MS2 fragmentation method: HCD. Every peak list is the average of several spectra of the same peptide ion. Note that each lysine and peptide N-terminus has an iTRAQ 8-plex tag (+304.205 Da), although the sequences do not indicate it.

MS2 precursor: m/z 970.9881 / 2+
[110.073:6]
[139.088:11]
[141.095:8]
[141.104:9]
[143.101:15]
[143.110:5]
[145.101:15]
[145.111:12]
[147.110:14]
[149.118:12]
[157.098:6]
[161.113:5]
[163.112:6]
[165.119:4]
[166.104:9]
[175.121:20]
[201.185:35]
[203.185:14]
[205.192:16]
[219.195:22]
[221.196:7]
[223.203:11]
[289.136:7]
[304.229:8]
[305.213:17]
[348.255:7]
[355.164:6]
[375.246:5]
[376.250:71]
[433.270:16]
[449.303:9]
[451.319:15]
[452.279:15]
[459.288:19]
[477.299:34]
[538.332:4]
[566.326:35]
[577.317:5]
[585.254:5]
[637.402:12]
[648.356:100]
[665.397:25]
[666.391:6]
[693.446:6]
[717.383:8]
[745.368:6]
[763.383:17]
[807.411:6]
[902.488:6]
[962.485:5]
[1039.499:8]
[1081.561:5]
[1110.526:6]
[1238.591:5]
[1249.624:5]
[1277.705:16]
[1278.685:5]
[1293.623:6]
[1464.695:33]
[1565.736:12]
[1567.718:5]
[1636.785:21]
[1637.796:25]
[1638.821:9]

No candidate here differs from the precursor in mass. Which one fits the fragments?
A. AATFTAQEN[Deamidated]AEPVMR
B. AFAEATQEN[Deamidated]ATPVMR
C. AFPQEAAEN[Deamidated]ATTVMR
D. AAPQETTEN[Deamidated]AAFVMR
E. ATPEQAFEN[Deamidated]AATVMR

E, peptide ATPEQAFEN[Deamidated]AATVMR.

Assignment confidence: very strong
Ions assigned:
175.121 y1
577.317 y5
648.356 y6
763.383 y7
1039.499 y9
1110.526 y10
1238.591 y11
1464.695 y13
1565.736 y14
376.250 b1
477.299 b2
902.488 b6
1293.623 b9
289.136 y2-NH3
745.368 y7-H2O
459.288 b2-H2O
348.255 a1
449.303 a2
962.485 precursor-NH3^2
355.164 int(PEQ)
305.213 intact tag